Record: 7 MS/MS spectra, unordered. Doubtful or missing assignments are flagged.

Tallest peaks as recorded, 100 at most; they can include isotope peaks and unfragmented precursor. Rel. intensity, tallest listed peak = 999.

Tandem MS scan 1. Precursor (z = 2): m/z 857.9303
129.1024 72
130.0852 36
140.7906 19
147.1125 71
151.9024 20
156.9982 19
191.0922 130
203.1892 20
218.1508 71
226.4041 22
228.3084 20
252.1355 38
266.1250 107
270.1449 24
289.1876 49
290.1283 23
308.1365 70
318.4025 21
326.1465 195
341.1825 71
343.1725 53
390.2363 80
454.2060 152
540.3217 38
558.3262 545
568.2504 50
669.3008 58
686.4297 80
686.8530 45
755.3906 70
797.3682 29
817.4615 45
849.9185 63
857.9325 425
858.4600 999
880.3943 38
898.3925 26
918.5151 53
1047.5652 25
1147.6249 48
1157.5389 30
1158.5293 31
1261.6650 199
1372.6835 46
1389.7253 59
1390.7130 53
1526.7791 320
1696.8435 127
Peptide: STHDLARELGPAYER 0.30 or something else 0.70
Measured neutral mass: 1713.846 Da
Annotation:
mz,ion
308.1365,b3-H2O
326.1465,b3
686.8530,y12-NH3^2+
755.3906,y13-NH3^2+
857.9325,prec^2+
1372.6835,y12-NH3
1389.7253,y12
1526.7791,y13

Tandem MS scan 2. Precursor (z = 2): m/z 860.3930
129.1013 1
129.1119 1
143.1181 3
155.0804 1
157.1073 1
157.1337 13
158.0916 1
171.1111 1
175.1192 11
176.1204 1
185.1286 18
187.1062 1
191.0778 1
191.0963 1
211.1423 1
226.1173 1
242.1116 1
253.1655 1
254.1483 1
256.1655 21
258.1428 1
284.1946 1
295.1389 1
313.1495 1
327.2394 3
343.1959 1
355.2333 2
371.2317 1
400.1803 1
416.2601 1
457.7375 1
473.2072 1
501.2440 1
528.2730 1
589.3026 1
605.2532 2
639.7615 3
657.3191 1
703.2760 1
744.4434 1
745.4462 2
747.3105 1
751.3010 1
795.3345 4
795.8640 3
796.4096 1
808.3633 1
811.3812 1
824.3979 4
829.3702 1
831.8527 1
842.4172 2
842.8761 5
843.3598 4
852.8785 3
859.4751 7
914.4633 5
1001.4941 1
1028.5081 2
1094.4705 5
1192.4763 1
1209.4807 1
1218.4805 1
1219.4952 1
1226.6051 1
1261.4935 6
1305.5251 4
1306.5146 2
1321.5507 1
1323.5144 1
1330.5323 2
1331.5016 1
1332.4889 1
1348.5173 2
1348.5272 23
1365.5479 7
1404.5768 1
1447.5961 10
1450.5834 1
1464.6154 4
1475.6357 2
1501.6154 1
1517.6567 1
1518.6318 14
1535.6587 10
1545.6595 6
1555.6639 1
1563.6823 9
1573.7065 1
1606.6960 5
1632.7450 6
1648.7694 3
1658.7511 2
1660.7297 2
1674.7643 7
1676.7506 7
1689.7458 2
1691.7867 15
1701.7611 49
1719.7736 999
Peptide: unassigned
Measured neutral mass: 1718.771 Da

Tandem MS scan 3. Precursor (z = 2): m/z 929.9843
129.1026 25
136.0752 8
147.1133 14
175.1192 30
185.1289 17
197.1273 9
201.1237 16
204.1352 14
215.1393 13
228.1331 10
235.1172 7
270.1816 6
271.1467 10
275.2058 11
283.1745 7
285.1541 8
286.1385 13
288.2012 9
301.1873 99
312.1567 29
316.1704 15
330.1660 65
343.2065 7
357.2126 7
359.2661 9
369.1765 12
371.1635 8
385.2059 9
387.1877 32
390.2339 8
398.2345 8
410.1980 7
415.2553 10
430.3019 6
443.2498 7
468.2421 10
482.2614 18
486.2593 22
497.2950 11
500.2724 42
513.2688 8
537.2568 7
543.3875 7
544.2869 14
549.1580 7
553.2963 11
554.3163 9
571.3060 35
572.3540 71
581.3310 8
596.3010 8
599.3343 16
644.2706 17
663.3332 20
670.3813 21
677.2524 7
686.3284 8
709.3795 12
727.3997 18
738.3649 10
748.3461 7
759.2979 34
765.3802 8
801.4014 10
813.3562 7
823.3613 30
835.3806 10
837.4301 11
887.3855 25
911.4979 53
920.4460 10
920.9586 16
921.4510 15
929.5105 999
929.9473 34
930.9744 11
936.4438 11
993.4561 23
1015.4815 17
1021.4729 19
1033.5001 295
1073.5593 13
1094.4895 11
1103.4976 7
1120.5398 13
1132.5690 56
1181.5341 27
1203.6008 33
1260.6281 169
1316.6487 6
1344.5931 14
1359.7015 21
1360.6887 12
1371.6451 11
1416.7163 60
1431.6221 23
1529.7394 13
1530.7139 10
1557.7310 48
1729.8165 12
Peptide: unidentified
Measured neutral mass: 1857.954 Da

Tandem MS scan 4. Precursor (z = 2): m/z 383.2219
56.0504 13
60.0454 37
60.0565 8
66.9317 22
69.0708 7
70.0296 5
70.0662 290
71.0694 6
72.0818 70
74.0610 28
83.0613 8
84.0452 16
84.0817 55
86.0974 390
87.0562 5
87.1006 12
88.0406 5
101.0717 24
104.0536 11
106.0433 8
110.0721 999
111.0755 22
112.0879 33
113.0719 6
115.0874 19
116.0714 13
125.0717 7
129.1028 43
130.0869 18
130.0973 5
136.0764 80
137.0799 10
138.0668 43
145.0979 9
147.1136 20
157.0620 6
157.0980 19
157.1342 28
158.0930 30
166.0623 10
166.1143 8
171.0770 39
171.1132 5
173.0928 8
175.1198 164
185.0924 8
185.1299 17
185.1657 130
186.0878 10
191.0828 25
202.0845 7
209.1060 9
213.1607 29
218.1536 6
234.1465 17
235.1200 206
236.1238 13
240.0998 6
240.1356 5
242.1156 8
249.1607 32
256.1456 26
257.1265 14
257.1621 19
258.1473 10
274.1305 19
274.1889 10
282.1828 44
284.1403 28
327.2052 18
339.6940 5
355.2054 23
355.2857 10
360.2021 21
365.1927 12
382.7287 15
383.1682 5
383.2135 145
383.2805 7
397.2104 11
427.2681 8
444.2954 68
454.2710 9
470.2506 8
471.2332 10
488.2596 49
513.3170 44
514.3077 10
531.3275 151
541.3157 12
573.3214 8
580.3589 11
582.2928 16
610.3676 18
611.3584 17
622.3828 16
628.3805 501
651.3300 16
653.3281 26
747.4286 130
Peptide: HPSGLVR 0.85 or something else 0.15
Elemental formula: C33H56N12O9
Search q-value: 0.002
Measured neutral mass: 764.429 Da
Annotation:
mz,ion
60.0454,imm(S)
70.0662,imm(P)
71.0694,imm(P) isotope
72.0818,imm(V)
86.0974,imm(L/I)
87.1006,imm(L/I) isotope
110.0721,imm(H)
111.0755,imm(H) isotope
112.0879,imm(R-NH3)
157.0980,internal-PS-CO
158.0930,y1-NH3
171.1132,internal-GL
175.1198,y1
185.0924,internal-PS
185.1657,internal-LV-CO
213.1607,internal-LV
235.1200,b2
236.1238,b2 isotope
240.1356,internal-SGL-H2O
242.1156,internal-PSG
257.1621,y2-NH3
258.1473,internal-SGL
274.1889,y2
427.2681,y4-NH3
444.2954,y4
454.2710,internal-PSGLV
513.3170,y5-H2O
531.3275,y5
573.3214,b6-H2O
610.3676,y6-H2O
611.3584,y6-NH3
628.3805,y6

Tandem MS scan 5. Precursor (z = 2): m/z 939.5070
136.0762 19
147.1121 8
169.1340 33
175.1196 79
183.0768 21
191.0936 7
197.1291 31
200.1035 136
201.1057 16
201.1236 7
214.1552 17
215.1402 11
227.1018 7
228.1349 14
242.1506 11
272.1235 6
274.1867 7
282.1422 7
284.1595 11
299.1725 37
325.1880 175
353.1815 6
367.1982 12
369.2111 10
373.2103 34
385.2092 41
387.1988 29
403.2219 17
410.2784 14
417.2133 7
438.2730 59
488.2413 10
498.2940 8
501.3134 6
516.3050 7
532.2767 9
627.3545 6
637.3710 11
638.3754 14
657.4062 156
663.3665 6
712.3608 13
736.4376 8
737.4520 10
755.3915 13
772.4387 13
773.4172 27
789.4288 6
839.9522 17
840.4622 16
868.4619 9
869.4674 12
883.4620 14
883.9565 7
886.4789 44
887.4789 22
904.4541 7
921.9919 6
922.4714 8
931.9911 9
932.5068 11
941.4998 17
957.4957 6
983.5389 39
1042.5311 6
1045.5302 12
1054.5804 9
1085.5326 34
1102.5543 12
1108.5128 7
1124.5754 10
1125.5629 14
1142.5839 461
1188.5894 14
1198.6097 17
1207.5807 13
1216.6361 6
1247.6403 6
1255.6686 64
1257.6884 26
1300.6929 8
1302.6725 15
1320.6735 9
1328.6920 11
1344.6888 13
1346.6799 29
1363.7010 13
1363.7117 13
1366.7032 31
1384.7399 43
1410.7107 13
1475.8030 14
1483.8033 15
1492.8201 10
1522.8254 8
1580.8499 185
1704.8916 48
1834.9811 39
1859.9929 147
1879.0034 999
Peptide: ISTTIFLTDETIRPDR 0.80 or something else 0.20
Measured neutral mass: 1876.999 Da
Annotation:
mz,ion
175.1196,y1
201.1236,b2
284.1595,b3-H2O
385.2092,b4-H2O
387.1988,y3
403.2219,b4
498.2940,b5-H2O
516.3050,b5
638.3754,y5-H2O
663.3665,b6
868.4619,y7-H2O
886.4789,y7
887.4789,y7 isotope
1085.5326,y9-NH3
1102.5543,y9
1198.6097,y10-NH3
1344.6888,y11-H2O
1475.8030,y12

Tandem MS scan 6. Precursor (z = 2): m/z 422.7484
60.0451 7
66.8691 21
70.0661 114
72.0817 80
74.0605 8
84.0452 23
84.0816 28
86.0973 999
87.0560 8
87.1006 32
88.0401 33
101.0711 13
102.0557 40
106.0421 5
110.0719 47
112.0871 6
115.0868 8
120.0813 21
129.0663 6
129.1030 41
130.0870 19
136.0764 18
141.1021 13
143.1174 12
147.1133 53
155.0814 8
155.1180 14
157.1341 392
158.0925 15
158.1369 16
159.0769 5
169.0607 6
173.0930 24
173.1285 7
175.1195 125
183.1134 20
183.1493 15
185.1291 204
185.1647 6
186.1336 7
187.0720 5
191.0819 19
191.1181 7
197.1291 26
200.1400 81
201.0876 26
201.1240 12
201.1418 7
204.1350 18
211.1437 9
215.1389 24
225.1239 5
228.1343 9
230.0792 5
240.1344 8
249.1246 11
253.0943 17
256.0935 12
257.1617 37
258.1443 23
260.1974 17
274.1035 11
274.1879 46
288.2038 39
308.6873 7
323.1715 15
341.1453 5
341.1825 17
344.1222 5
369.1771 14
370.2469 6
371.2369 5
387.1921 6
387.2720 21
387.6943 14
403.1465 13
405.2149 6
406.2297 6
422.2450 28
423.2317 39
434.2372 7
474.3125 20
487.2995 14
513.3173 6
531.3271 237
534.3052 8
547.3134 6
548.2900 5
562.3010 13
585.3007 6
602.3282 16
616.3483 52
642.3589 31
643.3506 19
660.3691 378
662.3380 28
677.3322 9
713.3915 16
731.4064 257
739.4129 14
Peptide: LAEGSIVR 0.99
Elemental formula: C36H65N11O12
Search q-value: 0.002
Measured neutral mass: 843.482 Da
Annotation:
mz,ion
60.0451,imm(S)
72.0817,imm(V)
84.0452,imm(E-H2O)
86.0973,imm(L/I)
87.1006,imm(L/I) isotope
102.0557,imm(E)
112.0871,imm(R-NH3)
157.1341,a2
158.0925,y1-NH3
158.1369,a2 isotope
159.0769,internal-EG-CO
169.0607,internal-EG-H2O
173.0930,internal-AE-CO
173.1285,internal-SI-CO
175.1195,y1
183.1134,internal-SI-H2O
185.1291,b2
186.1336,b2 isotope
187.0720,internal-EG
201.0876,internal-AE
201.1240,internal-SI
240.1344,internal-GSI-H2O
256.0935,internal-EGS-H2O
257.1617,y2-NH3
258.1443,internal-GSI
274.1035,internal-EGS
274.1879,y2
370.2469,y3-NH3
387.2720,y3
513.3173,y5-H2O
531.3271,y5
642.3589,y6-H2O
660.3691,y6
713.3915,y7-H2O
731.4064,y7

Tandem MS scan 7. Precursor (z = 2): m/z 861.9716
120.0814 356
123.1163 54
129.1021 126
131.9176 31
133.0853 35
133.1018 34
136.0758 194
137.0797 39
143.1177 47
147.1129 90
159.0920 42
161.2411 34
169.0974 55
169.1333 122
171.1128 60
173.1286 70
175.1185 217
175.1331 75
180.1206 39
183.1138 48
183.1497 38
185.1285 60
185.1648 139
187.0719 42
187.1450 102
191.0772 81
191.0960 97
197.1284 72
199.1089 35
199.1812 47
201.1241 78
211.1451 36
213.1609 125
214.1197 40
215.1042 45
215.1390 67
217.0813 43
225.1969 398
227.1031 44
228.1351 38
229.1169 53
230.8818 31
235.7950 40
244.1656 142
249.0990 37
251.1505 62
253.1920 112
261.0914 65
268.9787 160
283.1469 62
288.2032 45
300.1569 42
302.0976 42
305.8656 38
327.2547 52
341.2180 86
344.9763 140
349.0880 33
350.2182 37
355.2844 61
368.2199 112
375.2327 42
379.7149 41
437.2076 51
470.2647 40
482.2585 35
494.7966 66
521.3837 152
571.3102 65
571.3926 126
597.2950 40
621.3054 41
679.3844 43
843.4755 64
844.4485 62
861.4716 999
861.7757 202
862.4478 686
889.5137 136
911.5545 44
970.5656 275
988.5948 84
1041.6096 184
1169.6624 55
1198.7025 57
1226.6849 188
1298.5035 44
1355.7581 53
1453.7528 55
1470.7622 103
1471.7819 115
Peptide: no confident match
Measured neutral mass: 1721.929 Da

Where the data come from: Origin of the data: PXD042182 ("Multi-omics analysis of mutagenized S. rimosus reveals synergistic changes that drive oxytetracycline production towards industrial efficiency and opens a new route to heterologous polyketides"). The sample originates from Streptomyces rimosus subsp. rimosus. Protease: trypsin. Instrument of acquisition: Q Exactive HF. Processing: isotope clusters collapsed and converted to charge 1; other peaks left as measured.